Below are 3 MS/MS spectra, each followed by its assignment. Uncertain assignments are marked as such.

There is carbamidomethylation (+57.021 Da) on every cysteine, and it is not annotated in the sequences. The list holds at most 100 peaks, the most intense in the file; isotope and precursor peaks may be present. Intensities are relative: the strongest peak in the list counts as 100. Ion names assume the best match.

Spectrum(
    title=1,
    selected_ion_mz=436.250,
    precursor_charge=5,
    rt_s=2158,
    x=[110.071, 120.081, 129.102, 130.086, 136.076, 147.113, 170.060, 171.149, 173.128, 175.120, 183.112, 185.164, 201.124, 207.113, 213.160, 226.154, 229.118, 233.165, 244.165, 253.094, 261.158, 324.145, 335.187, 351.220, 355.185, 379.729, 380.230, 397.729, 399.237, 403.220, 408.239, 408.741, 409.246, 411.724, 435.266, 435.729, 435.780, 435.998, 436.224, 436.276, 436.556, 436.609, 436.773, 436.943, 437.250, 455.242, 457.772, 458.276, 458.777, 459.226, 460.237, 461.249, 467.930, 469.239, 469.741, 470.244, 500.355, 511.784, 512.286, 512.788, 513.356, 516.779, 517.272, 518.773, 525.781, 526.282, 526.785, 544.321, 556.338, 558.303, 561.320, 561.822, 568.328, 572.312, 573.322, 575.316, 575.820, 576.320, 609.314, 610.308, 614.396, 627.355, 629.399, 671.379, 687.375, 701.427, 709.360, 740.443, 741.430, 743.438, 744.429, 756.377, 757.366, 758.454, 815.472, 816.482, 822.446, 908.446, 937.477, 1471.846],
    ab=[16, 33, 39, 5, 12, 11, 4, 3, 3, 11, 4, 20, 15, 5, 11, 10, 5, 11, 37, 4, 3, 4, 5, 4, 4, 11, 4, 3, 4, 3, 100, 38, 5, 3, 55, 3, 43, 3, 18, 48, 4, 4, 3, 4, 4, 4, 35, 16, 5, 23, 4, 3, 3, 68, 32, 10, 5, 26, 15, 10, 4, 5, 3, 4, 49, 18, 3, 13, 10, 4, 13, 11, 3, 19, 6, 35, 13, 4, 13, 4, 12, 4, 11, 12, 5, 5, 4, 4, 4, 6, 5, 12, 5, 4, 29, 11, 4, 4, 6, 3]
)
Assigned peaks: 408.239 -> y8++; 469.239 -> b8++; 525.781 -> b9++; 129.102 -> y1-H2O; 408.741 -> y8++ isotope; 244.165 -> y2; 457.772 -> y9++; 575.316 -> b10++; 469.741 -> b8++ isotope; 815.472 -> y8; 185.164 -> IV-CO internal; 572.312 -> b5; 526.282 -> b9++ isotope; 458.276 -> y9++ isotope; 110.071 -> imm H; 201.124 -> a2; 575.820 -> b10++ isotope; 614.396 -> y5; 213.160 -> IV internal; 816.482 -> y8 isotope; 379.729 -> y7++; 147.113 -> y1; 226.154 -> y2-H2O; 470.244 -> b8++ 2nd isotope; 937.477 -> b8; 229.118 -> b2; 516.779 -> b9-H2O++; 701.427 -> y6; 130.086 -> y1-NH3; 409.246 -> y8++ 2nd isotope; 458.777 -> y9++ 2nd isotope; 822.446 -> b7; 513.356 -> y4; 576.320 -> b10++ 2nd isotope; 399.237 -> y8-H2O++; 758.454 -> y7; 380.230 -> y7++ isotope; 460.237 -> b8-H2O++; 253.094 -> HD internal; 740.443 -> y7-H2O; 741.430 -> y7-NH3; 351.220 -> y6++; 526.785 -> b9++ 2nd isotope; 517.272 -> b9-NH3++; 403.220 -> b7-NH3++; 411.724 -> b7++
Best candidate: LDKSQIHDIVLVGGSTRIPK at M+1 (0.90)
Modifications: none
Calculated monoisotopic mass: 2175.2376 Da
Intensity explained: 58%

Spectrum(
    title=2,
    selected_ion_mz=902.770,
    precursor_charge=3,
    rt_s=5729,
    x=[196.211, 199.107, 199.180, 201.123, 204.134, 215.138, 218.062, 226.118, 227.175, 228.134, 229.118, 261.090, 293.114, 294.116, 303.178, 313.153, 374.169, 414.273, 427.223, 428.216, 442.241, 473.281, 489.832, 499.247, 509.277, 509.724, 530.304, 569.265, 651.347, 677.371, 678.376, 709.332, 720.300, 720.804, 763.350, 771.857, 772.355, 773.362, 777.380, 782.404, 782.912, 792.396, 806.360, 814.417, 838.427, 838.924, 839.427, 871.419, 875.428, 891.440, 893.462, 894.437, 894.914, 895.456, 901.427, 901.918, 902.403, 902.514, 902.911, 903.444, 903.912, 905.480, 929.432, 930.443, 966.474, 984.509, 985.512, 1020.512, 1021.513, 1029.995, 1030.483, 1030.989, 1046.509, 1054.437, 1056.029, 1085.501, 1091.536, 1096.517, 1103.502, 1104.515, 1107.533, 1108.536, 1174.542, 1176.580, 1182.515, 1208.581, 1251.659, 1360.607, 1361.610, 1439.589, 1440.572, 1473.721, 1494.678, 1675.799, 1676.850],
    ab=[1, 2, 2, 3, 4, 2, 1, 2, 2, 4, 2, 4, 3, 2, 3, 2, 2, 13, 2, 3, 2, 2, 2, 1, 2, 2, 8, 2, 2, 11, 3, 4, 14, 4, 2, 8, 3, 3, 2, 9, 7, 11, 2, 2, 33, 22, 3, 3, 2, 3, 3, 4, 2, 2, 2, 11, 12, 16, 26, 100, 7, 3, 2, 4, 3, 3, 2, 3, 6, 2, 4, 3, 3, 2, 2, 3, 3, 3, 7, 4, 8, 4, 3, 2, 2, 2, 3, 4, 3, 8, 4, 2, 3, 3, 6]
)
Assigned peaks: 677.371 -> y6; 792.396 -> y7; 530.304 -> y5; 1107.533 -> y10; 228.134 -> GAV internal; 1108.536 -> y10 isotope; 303.178 -> y2; 984.509 -> b12; 905.480 -> y8; 678.376 -> y6 isotope; 1020.512 -> y9; 1494.678 -> y14; 1208.581 -> y11; 985.512 -> b12 isotope; 473.281 -> y4
Best candidate: IGVGGGAASSVQVQ[Deamidated]GDNTSDLDFGAVQR (0.50) or IGVGGGAASSVQVQGDNTSDLDFGAVQR at M+1 (0.30) or IGVGGGAASSVQVQGDN[Deamidated]TSDLDFGAVQR (0.05)

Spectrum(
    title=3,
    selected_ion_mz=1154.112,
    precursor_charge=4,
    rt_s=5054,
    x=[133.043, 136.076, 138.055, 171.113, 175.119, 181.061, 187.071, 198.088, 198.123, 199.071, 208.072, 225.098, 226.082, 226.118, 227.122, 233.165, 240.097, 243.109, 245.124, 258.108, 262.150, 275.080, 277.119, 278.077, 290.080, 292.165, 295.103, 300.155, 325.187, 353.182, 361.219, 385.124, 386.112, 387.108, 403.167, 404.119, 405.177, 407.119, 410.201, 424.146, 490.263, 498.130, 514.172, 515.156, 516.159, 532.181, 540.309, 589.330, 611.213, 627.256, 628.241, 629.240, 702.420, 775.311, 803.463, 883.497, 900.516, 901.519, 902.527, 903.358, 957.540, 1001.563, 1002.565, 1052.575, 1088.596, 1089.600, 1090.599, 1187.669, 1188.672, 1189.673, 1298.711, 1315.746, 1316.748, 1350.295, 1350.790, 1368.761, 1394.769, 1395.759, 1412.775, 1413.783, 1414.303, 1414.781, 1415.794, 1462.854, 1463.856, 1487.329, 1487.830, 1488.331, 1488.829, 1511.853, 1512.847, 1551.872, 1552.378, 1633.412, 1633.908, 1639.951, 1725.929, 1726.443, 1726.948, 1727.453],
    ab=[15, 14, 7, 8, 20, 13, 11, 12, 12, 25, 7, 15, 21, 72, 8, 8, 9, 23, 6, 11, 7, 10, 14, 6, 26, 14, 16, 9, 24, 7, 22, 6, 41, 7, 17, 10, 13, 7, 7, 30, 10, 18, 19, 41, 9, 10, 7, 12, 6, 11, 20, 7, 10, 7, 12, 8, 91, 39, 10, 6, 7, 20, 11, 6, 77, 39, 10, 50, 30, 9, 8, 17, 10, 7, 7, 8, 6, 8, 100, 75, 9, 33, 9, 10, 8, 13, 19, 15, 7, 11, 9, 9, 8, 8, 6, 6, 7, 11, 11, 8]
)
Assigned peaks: 1412.775 -> y13; 900.516 -> y8; 1088.596 -> y10; 1413.783 -> y13 isotope; 226.118 -> PQ internal; 1187.669 -> y11; 386.112 -> b3-NH3; 515.156 -> b4-NH3; 901.519 -> y8 isotope; 1089.600 -> y10 isotope; 1414.781 -> y13 2nd isotope; 1188.672 -> y11 isotope; 290.080 -> CE internal; 325.187 -> VPQ internal; 243.109 -> b2; 361.219 -> y3; 226.082 -> b2-NH3; 175.119 -> y1; 628.241 -> b5-NH3; 1001.563 -> y9; 1487.830 -> y26++ isotope; 514.172 -> b4-H2O; 403.167 -> CEL internal; 1488.331 -> y26++ 2nd isotope; 225.098 -> b2-H2O; 133.043 -> imm C(cam); 292.165 -> YK internal; 136.076 -> imm Y; 277.119 -> FE internal; 1487.329 -> y26++; 405.177 -> FEQ internal; 589.330 -> y5; 198.123 -> PQ-CO internal; 803.463 -> y7; 1002.565 -> y9 isotope; 627.256 -> b5-H2O; 1511.853 -> y14; 187.071 -> GE internal; 258.108 -> EQ internal; 702.420 -> y6; 532.181 -> b4; 1090.599 -> y10 2nd isotope; 490.263 -> y4; 902.527 -> y8 2nd isotope; 275.080 -> NC internal; 300.155 -> LGE internal; 516.159 -> b4-NH3 isotope; 1512.847 -> y14 isotope; 1189.673 -> y11 2nd isotope; 240.097 -> EQ-H2O internal; 1415.794 -> y13 3rd isotope; 1298.711 -> y12-NH3; 883.497 -> y8-NH3; 1395.759 -> y13-NH3; 227.122 -> PQ internal isotope; 171.113 -> LG internal; 1488.829 -> y26++ 3rd isotope; 775.311 -> b6-NH3; 629.240 -> b5-NH3 isotope; 262.150 -> y2; 1394.769 -> y13-H2O; 385.124 -> b3-H2O; 903.358 -> b7-H2O; 245.124 -> y2-NH3; 1639.951 -> y15
Best candidate: QNCELFEQLGEYKFQNALLVRYTKKVPQVSTPTLVEVSR at M+1 (0.85)
Modifications: only the fixed ones
Calculated monoisotopic mass: 4611.4159 Da
Intensity explained: 79%

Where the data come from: Source organism: Homo sapiens. Proteins were subjected to digestion with trypsin. Tandem mass spectra were obtained by HCD.